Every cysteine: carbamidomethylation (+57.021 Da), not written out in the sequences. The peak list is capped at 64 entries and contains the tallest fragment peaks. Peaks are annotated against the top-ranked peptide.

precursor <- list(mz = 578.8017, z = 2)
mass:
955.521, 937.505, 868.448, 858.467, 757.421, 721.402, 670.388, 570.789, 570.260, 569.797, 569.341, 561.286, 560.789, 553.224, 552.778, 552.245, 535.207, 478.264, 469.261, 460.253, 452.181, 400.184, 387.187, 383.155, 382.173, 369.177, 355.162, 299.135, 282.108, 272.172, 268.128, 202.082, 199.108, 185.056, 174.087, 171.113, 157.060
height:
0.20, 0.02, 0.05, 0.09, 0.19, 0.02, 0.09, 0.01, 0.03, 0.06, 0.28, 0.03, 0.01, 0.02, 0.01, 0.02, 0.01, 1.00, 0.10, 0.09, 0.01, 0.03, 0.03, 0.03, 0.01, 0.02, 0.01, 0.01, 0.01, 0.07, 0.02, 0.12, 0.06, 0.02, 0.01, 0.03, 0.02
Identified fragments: 171.113 is int PT-28; 174.087 is a(2); 185.056 is b(2)-17; 199.108 is int PT; 202.082 is b(2); 272.172 is y(2); 282.108 is b(3)-17; 299.135 is b(3); 382.173 is b(4)-18; 383.155 is b(4)-17; 387.187 is int PTST; 400.184 is b(4); 469.261 is y(9)-18^2; 478.264 is y(9)^2; 569.341 is y(5); 569.797 is p-18^2; 670.388 is y(6); 757.421 is y(7); 858.467 is y(8); 937.505 is y(9)-18; 955.521 is y(9)
Best hit: SNPTSTPTVPR
Certainty: almost certain
Other candidates: none close
PTMs: none; Molecular formula: C48H81N15O18; Monoisotopic mass: 1155.5884 Da; Matched intensity: 87%; Bonds covered: 6 of 10; Observed mass: 1155.589 Da

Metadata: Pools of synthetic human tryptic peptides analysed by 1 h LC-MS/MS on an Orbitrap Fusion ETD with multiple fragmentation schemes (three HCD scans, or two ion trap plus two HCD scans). The sample: run type: standard. Ions fragmented via HCD. No biological sample was used; the peptides were synthesised.